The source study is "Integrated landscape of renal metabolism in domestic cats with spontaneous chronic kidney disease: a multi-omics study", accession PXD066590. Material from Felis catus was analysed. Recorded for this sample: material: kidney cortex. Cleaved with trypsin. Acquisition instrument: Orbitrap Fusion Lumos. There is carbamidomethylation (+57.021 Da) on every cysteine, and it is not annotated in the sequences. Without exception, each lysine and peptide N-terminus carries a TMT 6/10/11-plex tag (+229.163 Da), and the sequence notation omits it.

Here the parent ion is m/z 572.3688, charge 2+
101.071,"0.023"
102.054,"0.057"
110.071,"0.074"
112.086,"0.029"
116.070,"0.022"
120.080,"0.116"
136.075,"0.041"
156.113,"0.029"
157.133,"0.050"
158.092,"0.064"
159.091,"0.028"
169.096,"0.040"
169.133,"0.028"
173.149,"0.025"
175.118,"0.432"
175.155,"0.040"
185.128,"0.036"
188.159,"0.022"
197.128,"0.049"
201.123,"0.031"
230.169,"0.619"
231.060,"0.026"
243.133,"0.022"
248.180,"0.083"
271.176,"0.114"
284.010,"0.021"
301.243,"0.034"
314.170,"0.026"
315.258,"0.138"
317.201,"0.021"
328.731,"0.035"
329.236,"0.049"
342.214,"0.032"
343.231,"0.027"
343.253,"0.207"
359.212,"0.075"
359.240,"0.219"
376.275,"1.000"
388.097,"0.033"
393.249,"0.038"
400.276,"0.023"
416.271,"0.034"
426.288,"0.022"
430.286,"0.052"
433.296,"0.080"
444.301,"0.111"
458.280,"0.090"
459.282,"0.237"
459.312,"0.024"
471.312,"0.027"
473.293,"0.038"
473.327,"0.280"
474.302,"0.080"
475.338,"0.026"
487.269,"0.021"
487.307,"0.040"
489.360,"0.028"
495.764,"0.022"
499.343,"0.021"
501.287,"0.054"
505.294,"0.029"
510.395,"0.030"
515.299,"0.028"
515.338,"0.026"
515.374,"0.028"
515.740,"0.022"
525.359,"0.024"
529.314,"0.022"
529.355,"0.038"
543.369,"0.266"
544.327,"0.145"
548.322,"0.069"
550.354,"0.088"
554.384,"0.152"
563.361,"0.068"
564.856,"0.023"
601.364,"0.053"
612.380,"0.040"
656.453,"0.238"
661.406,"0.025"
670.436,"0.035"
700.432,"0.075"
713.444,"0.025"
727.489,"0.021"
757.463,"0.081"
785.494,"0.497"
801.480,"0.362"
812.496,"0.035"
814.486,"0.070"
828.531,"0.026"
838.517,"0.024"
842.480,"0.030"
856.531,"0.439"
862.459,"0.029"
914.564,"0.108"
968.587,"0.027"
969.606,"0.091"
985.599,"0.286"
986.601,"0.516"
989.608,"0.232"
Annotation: 102.05 (imm(E)), 112.09 (imm(R-NH3)), 158.09 (y_1-NH3), 175.12 (y_1), 230.17 (intact tag), 271.18 (y_2-NH3), 314.17 (int LEA), 315.26 (a_1), 342.21 (y_3-NH3), 343.25 (b_1), 359.24 (y_3), 426.29 (b_2-H2O), 444.30 (b_2), 515.37 (a_3), 525.36 (b_3-H2O), 543.37 (b_3), 563.36 (precursor-H2O^2), 601.36 (y_5), 656.45 (b_4), 700.43 (y_6), 785.49 (b_5), 801.48 (y_7), 828.53 (a_6), 838.52 (b_6-H2O), 856.53 (b_6), 969.61 (b_7)
Proposed sequence: ITVLEALR [99%]
Molecular formula: C49[13C]4H95N12[15N]O14 | Cleavages seen: 7 of 7 | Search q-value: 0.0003 | Taxon: Felis catus | Stretches of unproven order: none